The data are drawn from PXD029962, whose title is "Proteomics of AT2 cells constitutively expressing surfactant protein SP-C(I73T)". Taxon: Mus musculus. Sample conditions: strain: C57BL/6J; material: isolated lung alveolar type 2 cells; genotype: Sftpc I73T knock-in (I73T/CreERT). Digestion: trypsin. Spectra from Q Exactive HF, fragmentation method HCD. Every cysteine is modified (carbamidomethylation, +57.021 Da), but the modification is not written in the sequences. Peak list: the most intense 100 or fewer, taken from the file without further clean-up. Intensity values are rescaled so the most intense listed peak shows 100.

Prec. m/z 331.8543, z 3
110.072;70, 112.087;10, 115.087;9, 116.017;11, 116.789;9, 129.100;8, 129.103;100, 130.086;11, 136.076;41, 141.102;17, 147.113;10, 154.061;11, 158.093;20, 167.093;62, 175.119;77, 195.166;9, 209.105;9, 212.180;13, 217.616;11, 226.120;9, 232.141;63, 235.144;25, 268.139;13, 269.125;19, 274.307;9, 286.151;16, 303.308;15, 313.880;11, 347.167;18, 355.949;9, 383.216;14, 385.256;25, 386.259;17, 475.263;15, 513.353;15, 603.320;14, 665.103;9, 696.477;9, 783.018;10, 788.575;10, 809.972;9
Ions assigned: y1 175.119, y2 232.141, imm(Y) 136.076, y1-NH3 158.093, y3 347.167, y4 475.263, y5 603.320, imm(R-NH3) 112.087
Top candidate: KYVQKDGR
Confidence: 99%
Elemental formula: C43H72N14O13; Theoretical neutral mass: 992.5403 Da; Mass error: +0.7 ppm; Bond coverage: 5 of 7; Source protein: Four and a half LIM domains protein 1 (Fhl1, P97447); Protein positions: 18-25; Organism: Mus musculus; Precursor neutral mass: 992.541 Da; Order not fixed by the main ion series: K1-V3